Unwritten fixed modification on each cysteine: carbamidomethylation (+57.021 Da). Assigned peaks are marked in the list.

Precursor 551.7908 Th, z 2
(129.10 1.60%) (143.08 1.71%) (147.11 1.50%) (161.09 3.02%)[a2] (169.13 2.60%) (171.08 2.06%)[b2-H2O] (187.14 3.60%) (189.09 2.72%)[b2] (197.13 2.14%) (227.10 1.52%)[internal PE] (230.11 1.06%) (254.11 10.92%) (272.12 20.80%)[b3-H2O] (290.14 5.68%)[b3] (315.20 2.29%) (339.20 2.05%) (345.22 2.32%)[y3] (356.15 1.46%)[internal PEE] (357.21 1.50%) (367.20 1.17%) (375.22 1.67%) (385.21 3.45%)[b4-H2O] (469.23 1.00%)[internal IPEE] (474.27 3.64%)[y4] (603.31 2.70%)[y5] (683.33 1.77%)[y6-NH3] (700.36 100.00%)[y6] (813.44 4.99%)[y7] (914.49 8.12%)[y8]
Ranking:
#1 TSTIPEELGR: 0.99
Modifications: none
Formula: C46H79N13O18
Monoisotopic mass: 1101.5666 Da
Precursor mass error: +0.4 ppm
Explained intensity: 83%
Measured neutral mass: 1101.567 Da
Residues whose order the peaks leave open: T1-S2, L8-R10

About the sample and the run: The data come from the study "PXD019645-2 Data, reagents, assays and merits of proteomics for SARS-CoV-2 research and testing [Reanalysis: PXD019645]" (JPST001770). The study provides deep-scale proteomes of cell lines used in SARS-CoV-2 research (Calu-3, Caco-2, ACE2-transfected A549 and Vero E6) and follows proteome changes in Vero E6 cells on viral infection. It also builds spectral libraries for DIA and PRM assays of SARS-CoV-2 proteins. The proteins underwent trypsin digestion. Instrument of acquisition: Orbitrap Fusion Lumos.